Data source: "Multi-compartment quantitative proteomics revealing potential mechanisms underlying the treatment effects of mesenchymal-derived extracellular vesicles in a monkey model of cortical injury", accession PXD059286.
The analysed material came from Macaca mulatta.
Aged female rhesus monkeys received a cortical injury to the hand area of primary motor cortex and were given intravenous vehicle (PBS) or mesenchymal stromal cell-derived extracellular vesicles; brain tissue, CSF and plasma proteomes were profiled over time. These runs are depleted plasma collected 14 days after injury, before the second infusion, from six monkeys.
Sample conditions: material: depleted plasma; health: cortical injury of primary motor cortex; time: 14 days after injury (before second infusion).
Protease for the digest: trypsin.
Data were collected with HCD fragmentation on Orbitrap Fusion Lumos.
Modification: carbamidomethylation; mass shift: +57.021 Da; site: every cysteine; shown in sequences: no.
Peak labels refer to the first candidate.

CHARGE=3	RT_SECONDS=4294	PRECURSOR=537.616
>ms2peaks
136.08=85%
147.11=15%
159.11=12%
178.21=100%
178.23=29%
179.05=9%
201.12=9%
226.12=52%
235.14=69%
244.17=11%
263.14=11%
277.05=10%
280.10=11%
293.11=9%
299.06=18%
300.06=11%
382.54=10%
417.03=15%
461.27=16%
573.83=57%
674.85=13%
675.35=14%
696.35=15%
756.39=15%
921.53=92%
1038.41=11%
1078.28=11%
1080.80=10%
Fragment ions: y(1) 147.11, y(7) 921.53, y(7)++ 461.27, y(9)++ 573.83, y(11)++ 674.85, y(12)++ 756.39, b(2) 263.14, a(2) 235.14, internal-PQ 226.12, Imm-Y 136.08, y(11)++ M+1 675.35
Rank 1: VYSDPQPHIQWLK
Conf.: probable
Formula: C76H111N19O20; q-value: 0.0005; Precursor neutral mass: 1609.826 Da